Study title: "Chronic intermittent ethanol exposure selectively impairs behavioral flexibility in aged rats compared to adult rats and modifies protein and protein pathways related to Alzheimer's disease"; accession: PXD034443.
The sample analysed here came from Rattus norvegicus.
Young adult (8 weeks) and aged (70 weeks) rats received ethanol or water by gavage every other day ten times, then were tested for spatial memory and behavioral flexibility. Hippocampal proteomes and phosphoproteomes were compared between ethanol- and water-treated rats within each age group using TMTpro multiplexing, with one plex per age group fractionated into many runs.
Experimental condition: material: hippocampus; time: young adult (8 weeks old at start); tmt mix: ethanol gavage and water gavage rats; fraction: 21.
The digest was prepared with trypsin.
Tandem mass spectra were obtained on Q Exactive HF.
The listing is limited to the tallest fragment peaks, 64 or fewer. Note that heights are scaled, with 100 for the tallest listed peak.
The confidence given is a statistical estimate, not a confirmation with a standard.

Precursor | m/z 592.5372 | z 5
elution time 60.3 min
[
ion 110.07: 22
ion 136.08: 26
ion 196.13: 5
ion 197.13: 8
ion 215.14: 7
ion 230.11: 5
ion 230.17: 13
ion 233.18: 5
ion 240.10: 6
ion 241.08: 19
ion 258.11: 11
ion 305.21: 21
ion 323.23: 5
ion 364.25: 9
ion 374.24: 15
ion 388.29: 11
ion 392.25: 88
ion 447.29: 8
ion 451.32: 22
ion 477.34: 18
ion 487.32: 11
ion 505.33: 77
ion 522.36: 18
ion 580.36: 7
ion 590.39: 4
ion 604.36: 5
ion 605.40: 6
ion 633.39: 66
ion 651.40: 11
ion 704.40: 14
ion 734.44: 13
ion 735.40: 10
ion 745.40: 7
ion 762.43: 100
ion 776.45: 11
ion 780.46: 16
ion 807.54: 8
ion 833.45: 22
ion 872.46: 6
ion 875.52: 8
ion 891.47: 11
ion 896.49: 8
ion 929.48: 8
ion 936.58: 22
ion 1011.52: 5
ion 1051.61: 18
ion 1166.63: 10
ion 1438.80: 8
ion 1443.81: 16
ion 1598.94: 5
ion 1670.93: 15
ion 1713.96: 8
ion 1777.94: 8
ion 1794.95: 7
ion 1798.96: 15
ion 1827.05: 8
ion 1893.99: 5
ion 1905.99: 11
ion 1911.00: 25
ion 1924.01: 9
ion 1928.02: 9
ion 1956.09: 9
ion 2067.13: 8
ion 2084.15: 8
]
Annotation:
  451.32 y1 +K[TMTpro]
  807.54 y4 +SLR
  936.58 y5 +E
  1051.61 y6 +D
  1166.63 y7 +D
  1598.94 y8 +K[TMTpro]
  1713.96 y9 +D
  1827.05 y10 +L
  1956.09 y11 +E
  2084.15 y12 +Q
  392.25 b1 +[TMTpro]-S
  505.33 b2 +I
  633.39 b3 +Q
  762.43 b4 +E
  875.52 b5 +I
  590.39 y2-NH3
  2067.13 y12-NH3
  487.32 b2-H2O
  745.40 b4-NH3
  364.25 a1
  477.34 a2
  605.40 a3
  734.44 a4
  230.11 int. QE-CO
  240.10 int. QE-H2O
  258.11 int. QE
  776.45 int. LDK[TMTpro]D
  305.21 tag ion
Call: [TMTpro]-SIQEIQELDK[TMTpro]DDESLRK[TMTpro] - 99%
Mods: a TMTpro tag on the N-terminus, a TMTpro tag on K10 and a TMTpro tag on K17
Monoisotopic mass: 2957.6491 Da
Error: +0.2 ppm
Intensity explained: 59%
Protein match: Rho GDP-dissociation inhibitor 1 (Arhgdia, Q5XI73)
Residues: 34-50
Protein's organism: Rattus norvegicus
Neutral mass: 2957.650 Da
Order not shown by the fragments: S14-R16